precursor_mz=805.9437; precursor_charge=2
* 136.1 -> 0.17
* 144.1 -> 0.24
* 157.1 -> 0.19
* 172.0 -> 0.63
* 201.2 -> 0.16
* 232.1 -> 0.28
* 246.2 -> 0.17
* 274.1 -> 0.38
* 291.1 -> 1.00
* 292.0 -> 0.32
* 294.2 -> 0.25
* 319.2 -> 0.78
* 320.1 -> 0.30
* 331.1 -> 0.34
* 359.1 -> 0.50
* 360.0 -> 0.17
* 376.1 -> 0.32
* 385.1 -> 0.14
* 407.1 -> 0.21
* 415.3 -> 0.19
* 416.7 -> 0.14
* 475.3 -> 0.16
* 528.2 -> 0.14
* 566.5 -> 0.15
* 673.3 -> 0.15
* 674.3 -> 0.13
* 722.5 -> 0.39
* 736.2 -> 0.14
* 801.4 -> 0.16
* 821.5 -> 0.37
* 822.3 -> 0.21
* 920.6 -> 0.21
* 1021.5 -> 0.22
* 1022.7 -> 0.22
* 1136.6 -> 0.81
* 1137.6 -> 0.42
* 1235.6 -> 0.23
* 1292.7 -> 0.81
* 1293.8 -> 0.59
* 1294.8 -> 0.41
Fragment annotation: 294.2 = y2 +FK, 407.1 = y3 +I, 722.5 = y6 +TTL, 821.5 = y7 +V, 920.6 = y8 +V, 1021.5 = y9 +T, 1136.6 = y10 +D, 1235.6 = y11 +V, 1292.7 = y12 +G, 172.0 = b1 +[Carbamidomethyl]-N, 319.2 = b2 +F, 376.1 = b3 +G, 475.3 = b4 +V, 359.1 = b3-NH3, 673.3 = b6-H2O, 144.1 = a1, 291.1 = a2, 360.0 = b3-NH3+i, 822.3 = y7+i, 1137.6 = y10+i, 1293.8 = y12+i
Match: [Carbamidomethyl]-NFGVDTVVTTLIFK
Probability: 0.80
Alternative assignments: something else (0.20)
Observed mass: 1609.873 Da

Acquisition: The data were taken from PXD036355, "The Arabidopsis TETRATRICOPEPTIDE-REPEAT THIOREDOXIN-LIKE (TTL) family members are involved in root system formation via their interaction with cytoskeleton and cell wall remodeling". The sample was obtained from Arabidopsis thaliana. Sample conditions: material: seedlings (2-week-old); extract: anti-GFP immunoprecipitate. The protease here was trypsin. Instrument of acquisition: Orbitrap Fusion. Fragment m/z values are accurate only to about 0.5.